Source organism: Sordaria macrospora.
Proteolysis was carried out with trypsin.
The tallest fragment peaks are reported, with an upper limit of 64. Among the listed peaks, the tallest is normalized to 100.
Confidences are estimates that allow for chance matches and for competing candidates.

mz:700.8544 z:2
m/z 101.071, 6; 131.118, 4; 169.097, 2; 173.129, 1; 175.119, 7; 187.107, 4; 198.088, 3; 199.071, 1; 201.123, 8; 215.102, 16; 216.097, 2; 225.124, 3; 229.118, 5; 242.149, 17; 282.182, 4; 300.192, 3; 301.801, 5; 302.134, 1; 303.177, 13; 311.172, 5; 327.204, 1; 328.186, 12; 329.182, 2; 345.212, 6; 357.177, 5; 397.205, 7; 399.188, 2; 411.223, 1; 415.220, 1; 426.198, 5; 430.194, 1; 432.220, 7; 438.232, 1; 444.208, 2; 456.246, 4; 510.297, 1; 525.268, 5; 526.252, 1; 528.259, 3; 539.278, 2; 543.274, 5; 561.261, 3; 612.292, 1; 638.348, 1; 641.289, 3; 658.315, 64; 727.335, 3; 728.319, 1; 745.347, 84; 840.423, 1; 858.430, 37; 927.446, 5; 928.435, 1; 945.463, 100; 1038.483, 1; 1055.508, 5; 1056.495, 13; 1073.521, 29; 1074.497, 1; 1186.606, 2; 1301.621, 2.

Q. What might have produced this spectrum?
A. VDIQSLSPEEQR
Estimated confidence: 99%

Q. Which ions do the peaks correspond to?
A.
* 945.463 = y8
* 745.347 = y6
* 658.315 = y5
* 858.430 = y7
* 1073.521 = y9
* 242.149 = internal-IQ
* 215.102 = b2
* 1056.495 = y9-NH3
* 303.177 = y2
* 328.186 = b3
* 201.123 = internal-SL
* 175.119 = y1
* 432.220 = y3
* 101.071 = imm Q
* 927.446 = y8-H2O
* 543.274 = b5
* 357.177 = internal-DIQ
* 525.268 = b5-H2O
* 1055.508 = y9-H2O
* 229.118 = internal-DI
* 311.172 = internal-IQS-H2O
* 187.107 = a2
* 456.246 = b4
* 641.289 = y5-NH3
* 528.259 = y9-H2O++
* 561.261 = y4
* 300.192 = a3
* 198.088 = internal-QS-H2O
* 727.335 = y6-H2O
* 216.097 = internal-QS
* 1301.621 = y11
* 1186.606 = y10
* 329.182 = internal-IQS
* 444.208 = internal-DIQS
* 728.319 = y6-NH3
* 526.252 = b5-NH3
* 438.232 = b4-H2O
* 840.423 = y7-H2O
* 638.348 = b6-H2O
* 928.435 = y8-NH3
* 173.129 = internal-SL-CO

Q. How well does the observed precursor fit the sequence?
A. The calculated m/z is 700.8544, so the error is -0.1 ppm.

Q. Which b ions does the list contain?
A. b2, b3, b4 and b5.

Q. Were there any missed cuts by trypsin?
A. There are none.